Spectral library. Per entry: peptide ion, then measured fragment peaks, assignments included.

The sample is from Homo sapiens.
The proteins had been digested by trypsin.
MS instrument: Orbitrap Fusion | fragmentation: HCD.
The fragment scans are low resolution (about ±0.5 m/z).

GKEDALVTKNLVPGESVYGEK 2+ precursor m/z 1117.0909
x=1901.2 y=1;
x=1737.9 y=1 (b17);
x=1734.0 y=1;
x=1733.1 y=2;
x=1621.0 y=3;
x=1620.0 y=6 (y15);
x=1551.9 y=1 (b15);
x=1522.0 y=7 (y14 isotope);
x=1520.9 y=16 (y14);
x=1503.8 y=1 (y14-NH3);
x=1503.0 y=1;
x=1420.9 y=3 (y13 isotope);
x=1419.8 y=8 (y13);
x=1365.9 y=1 (b13);
x=1292.7 y=6 (y12 isotope);
x=1291.7 y=16 (y12);
x=1269.8 y=20 (b12 isotope);
x=1268.8 y=50 (b12);
x=1251.8 y=7 (b12-NH3);
x=1250.8 y=3 (b12-H2O);
x=1169.7 y=16 (b11);
x=1111.0 y=7;
x=1109.2 y=9;
x=1108.5 y=16;
x=1099.8 y=6;
x=1098.7 y=5;
x=1065.6 y=7 (y10 isotope);
x=1064.5 y=18 (y10);
x=1056.7 y=3 (b10);
x=1044.4 y=7;
x=966.6 y=31 (y9 isotope);
x=965.5 y=100 (y9);
x=960.4 y=4;
x=947.6 y=5 (y9-H2O);
x=942.5 y=10 (b9);
x=902.6 y=5 (y17++);
x=868.4 y=5 (y8);
x=857.4 y=6;
x=839.5 y=8;
x=837.4 y=4;
x=819.4 y=7;
x=814.5 y=9 (b8);
x=768.5 y=5;
x=767.5 y=5;
x=750.4 y=4;
x=740.4 y=5;
x=714.4 y=6 (b7 isotope);
x=713.4 y=23 (b7);
x=695.3 y=3;
x=685.4 y=6 (a7);
x=682.4 y=9 (y6);
x=615.3 y=3 (b6 isotope);
x=614.4 y=12 (b6);
x=605.4 y=3;
x=595.3 y=4 (y5);
x=587.3 y=4;
x=586.4 y=4 (a6);
x=524.2 y=4;
x=517.3 y=5;
x=501.3 y=7 (b5);
x=496.3 y=17 (y4);
x=470.3 y=2;
x=452.2 y=3;
x=446.3 y=7;
x=430.2 y=6 (b4);
x=429.2 y=5;
x=371.2 y=3;
x=359.2 y=2;
x=350.1 y=2;
x=333.2 y=7 (y3);
x=316.2 y=3 (y3-NH3);
x=315.1 y=2;
x=297.2 y=2 (b3-H2O);
x=284.2 y=5;
x=276.2 y=1 (y2);
x=260.3 y=2;
x=258.1 y=1;
x=240.2 y=1;
x=187.2 y=1;
x=186.2 y=2 (b2);
x=147.1 y=3 (y1);
x=136.1 y=1 (immonium Y);
x=130.1 y=2;
x=129.1 y=3 (y1-H2O)
Estimated probability: 0.99

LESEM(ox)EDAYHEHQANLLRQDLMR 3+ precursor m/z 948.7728
x=1778.8 y=1;
x=1551.8 y=2;
x=1521.7 y=2;
x=1508.8 y=1;
x=1507.7 y=1;
x=1506.8 y=1;
x=1505.2 y=1;
x=1437.0 y=1;
x=1420.8 y=2;
x=1419.6 y=2;
x=1417.5 y=2;
x=1407.9 y=2;
x=1400.8 y=1;
x=1338.5 y=4;
x=1335.0 y=5;
x=1308.8 y=5;
x=1303.8 y=5;
x=1302.8 y=16;
x=1302.0 y=21 (y21++);
x=1270.9 y=29;
x=1269.9 y=33 (b21++);
x=1261.3 y=12 (b21-H2O++);
x=1258.8 y=7;
x=1226.9 y=9;
x=1226.1 y=6;
x=1194.8 y=8;
x=1193.9 y=14 (y19++);
x=1183.9 y=12;
x=1161.8 y=24;
x=1121.2 y=21;
x=1120.4 y=31 (y18++);
x=1070.3 y=7;
x=1061.0 y=6;
x=1056.8 y=15;
x=1055.9 y=31 (y17++);
x=1028.7 y=7;
x=1025.8 y=7;
x=998.3 y=43 (y16++);
x=931.5 y=45 (y7);
x=927.9 y=100;
x=921.5 y=66 (b8);
x=881.2 y=41 (y14++);
x=869.0 y=37;
x=868.3 y=57 (y21+++);
x=847.1 y=47 (b21+++);
x=812.7 y=24 (y13++);
x=802.4 y=31;
x=796.5 y=17 (y19+++);
x=784.4 y=12;
x=775.6 y=10;
x=774.9 y=17;
x=748.6 y=17;
x=747.8 y=23 (y12++);
x=691.4 y=15;
x=679.5 y=8 (y11++);
x=674.4 y=7;
x=673.4 y=12;
x=672.4 y=8;
x=615.3 y=7 (y10++);
x=591.3 y=5;
x=582.4 y=5;
x=575.5 y=5;
x=544.3 y=6;
x=536.2 y=5;
x=535.2 y=7;
x=462.3 y=4;
x=459.3 y=4 (b4);
x=441.3 y=5 (b4-H2O);
x=420.3 y=6;
x=419.3 y=14 (y3);
x=414.2 y=4;
x=392.3 y=4;
x=390.2 y=5;
x=388.1 y=4;
x=370.2 y=5;
x=330.1 y=7 (b3);
x=300.2 y=4;
x=277.2 y=5;
x=262.2 y=5;
x=244.1 y=4;
x=243.2 y=17 (b2);
x=217.2 y=4;
x=215.2 y=18 (a2);
x=189.1 y=3;
x=175.1 y=9 (y1);
x=147.1 y=3;
x=136.1 y=3 (immonium Y);
x=130.1 y=4;
x=129.2 y=7
Estimated probability: 0.99